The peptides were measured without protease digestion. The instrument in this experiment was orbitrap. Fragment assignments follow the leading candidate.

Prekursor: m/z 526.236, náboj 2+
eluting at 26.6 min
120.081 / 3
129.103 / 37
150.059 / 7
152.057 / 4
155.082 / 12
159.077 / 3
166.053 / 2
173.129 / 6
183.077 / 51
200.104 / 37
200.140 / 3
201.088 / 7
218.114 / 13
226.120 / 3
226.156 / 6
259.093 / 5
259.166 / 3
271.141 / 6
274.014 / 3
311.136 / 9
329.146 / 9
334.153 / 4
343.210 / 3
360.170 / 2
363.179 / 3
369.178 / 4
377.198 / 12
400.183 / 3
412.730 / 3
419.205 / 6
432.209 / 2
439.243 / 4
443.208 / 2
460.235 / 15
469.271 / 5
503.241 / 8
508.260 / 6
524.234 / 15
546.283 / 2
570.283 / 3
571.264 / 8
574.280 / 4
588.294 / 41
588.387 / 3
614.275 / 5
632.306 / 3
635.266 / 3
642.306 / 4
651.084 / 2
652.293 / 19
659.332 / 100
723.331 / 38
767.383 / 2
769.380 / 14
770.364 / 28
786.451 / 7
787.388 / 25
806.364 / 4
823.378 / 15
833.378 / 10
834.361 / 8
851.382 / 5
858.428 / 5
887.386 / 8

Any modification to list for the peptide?
Yes, list acetylation on the N-terminus and oxidation on M6.

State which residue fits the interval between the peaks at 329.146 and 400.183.
gap=71.037; residue=alanine (A); residue mass=71.037

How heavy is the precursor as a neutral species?
The m/z less the proton mass (1.00728), all multiplied by 2, is 1050.457 Da.

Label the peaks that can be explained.
150.059,y1
377.198,y3
524.234,y4
652.293,y5
723.331,y6
851.382,y7
201.088,b2
329.146,b3
400.183,b4
360.170,y3-NH3
460.235,y4-CH4SO
588.294,y5-CH4SO
635.266,y5-NH3
659.332,y6-CH4SO
787.388,y7-CH4SO
834.361,y7-NH3
858.428,y8-CH4SO
183.077,b2-H2O
311.136,b3-H2O
767.383,b7-CH4SO
271.141,internal AQA
503.241,internal AQM[+15.9949]R

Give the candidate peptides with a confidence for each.
#1 [+42.0106]-SAQAQM[+15.9949]RAM (near certain)